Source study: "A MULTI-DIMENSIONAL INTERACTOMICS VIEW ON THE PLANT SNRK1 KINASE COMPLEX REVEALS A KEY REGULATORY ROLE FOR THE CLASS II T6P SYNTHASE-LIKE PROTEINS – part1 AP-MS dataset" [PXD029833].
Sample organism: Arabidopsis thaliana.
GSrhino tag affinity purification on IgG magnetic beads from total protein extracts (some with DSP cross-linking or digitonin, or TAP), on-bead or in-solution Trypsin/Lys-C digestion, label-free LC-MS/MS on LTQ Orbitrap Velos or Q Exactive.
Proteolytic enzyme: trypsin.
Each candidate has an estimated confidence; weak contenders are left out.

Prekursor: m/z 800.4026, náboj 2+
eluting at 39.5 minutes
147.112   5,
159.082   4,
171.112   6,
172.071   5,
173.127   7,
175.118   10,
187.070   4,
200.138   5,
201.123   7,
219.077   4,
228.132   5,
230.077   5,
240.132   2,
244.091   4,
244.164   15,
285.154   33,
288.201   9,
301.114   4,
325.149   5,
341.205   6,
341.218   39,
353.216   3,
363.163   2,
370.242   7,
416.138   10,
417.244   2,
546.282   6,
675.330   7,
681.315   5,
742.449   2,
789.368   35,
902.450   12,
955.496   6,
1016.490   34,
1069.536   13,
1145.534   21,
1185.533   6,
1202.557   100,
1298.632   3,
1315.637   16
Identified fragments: 175.118 [y1 +R]; 288.201 [y2 +L]; 417.244 [y3 +E]; 546.282 [y4 +E]; 675.330 [y5 +E]; 789.368 [y6 +N]; 902.450 [y7 +I]; 1016.490 [y8 +N]; 1145.534 [y9 +E]; 1202.557 [y10 +G]; 1315.637 [y11 +L]; 171.112 [b2 +IG]; 285.154 [b3 +N]; 1185.533 [y10-NH3]; 681.315 [b7-NH3]; 172.071 [internal GN]; 187.070 [internal GE]; 200.138 [internal NL-CO]; 228.132 [internal NL]; 244.091 [internal EN]; 301.114 [internal GEN]
Best hit: IGNLGENINEEELR
Probability correct: 99%
Precursor mass error: +0.4 ppm
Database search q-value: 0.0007
Residues the ladder does not order: I1-G2